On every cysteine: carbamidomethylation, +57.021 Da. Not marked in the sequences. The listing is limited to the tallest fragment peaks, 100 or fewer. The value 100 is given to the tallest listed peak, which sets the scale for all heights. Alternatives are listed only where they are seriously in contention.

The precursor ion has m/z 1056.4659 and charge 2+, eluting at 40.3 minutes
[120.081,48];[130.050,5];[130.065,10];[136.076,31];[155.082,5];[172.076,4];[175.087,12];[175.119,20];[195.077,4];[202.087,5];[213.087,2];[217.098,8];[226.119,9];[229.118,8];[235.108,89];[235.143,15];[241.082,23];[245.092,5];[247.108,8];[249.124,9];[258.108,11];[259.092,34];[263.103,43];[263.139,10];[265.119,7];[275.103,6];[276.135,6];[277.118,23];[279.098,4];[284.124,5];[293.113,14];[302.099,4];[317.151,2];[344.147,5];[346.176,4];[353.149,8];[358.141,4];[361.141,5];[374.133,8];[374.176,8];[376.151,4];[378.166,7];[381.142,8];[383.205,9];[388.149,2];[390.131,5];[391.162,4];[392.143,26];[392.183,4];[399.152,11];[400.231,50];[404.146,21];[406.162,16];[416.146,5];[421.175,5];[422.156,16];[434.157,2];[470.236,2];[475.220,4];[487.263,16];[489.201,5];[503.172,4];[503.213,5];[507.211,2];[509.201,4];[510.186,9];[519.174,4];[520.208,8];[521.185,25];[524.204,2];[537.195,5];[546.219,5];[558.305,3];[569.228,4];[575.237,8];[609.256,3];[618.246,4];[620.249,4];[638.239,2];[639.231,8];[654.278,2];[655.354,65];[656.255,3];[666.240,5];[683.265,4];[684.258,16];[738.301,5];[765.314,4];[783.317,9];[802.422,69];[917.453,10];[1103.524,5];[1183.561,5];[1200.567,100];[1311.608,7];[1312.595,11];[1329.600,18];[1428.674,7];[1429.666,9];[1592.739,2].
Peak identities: y1 (175.12) | y3 (400.23) | y4 (487.26) | y5 (558.31) | y6 (655.35) | y7 (802.42) | y8 (917.45) | y10 (1103.52) | y11 (1200.57) | y12 (1329.60) | y13 (1428.67) | b2 (263.10) | b3 (392.14) | b4 (521.19) | b5 (684.26) | b6 (783.32) | y3-NH3 (383.21) | y4-NH3 (470.24) | y11-NH3 (1183.56) | y12-H2O (1311.61) | y12-NH3 (1312.60) | b2-H2O (245.09) | b3-H2O (374.13) | b4-H2O (503.17) | b5-H2O (666.24) | b6-H2O (765.31) | a2 (235.11) | a5 (656.26) | int PG (155.08) | int PQ (226.12) | int VE (229.12) | int YV-CO (235.14) | int Q[Deamidated]E-H2O (241.08) | int FQ[Deamidated]-CO (249.12) | int Q[Deamidated]E (259.09) | int YV (263.14) | int EY-CO (265.12) | int EY-H2O (275.10) | int FQ[Deamidated] (277.12) | int EPG (284.12) | int EY (293.11) | int GED (302.10) | int FQ[Deamidated]E-H2O (388.15) | int EYV (392.18) | int PGED (399.15) | int Q[Deamidated]EY-H2O (404.15) | int FQ[Deamidated]E (406.16) | int Q[Deamidated]EY (422.16) | int EDFP (489.20) | int PGEDF (546.22) | int FQ[Deamidated]EY (569.23) | immonium F (120.08) | immonium Y (136.08) | y13 13C (1429.67)
Call: DFQ[Deamidated]EYVEPGEDFPASPQR
Reliability: 99%
Formula: C94H130N22O34; Calculated monoisotopic mass: 2110.9120 Da; Intensity explained: 80%; Protein: Cytoplasmic dynein 1 light intermediate chain 1 (DYNC1LI1, Q9Y6G9); Residues: 193-210; Organism: Homo sapiens

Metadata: The material is from Homo sapiens. Proteolytic enzyme: trypsin. Fragment ions were generated by HCD.